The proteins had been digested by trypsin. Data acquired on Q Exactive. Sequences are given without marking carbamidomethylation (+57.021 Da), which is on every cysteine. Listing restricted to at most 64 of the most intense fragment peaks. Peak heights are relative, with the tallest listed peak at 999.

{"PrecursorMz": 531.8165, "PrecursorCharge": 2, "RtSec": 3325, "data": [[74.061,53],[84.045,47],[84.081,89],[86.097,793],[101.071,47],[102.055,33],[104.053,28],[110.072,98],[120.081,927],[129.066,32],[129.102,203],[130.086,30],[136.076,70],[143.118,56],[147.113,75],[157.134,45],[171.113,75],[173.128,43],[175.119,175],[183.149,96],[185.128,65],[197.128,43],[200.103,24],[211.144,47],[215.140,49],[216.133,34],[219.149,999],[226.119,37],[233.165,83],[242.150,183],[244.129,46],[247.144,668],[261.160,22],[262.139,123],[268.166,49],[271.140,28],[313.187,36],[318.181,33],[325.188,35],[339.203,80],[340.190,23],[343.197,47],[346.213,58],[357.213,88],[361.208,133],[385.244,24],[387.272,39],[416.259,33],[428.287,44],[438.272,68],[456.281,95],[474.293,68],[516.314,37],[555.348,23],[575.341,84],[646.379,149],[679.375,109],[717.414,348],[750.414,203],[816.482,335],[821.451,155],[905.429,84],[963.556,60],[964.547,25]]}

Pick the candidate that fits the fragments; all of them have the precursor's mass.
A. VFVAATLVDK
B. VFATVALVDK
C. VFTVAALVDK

Option A. b and y ions that find a matching peak: 11 for A, 8 for B and 7 for C.

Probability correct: 0.90
Peaks accounted for:
a2: 219.149
imm(F): 120.081
imm(L/I): 86.097
b2: 247.144
y7: 717.414
y8: 816.482
y1-18: 129.102
internal-VAA: 242.150
y6: 646.379
y3: 361.208
y2: 262.139
y4-18: 456.281
imm(K-17): 84.081
internal-AATL: 357.213
y5: 575.341
y1: 147.113
internal-VA: 171.113
y4: 474.293
y9: 963.556
b3: 346.213
internal-VA-28: 143.118
imm(T): 74.061
internal-TL: 215.140
y3-18: 343.197
y2-18: 244.129
internal-TL-18: 197.128
internal-FVA: 318.181
y1-17: 130.086
internal-ATLV: 385.244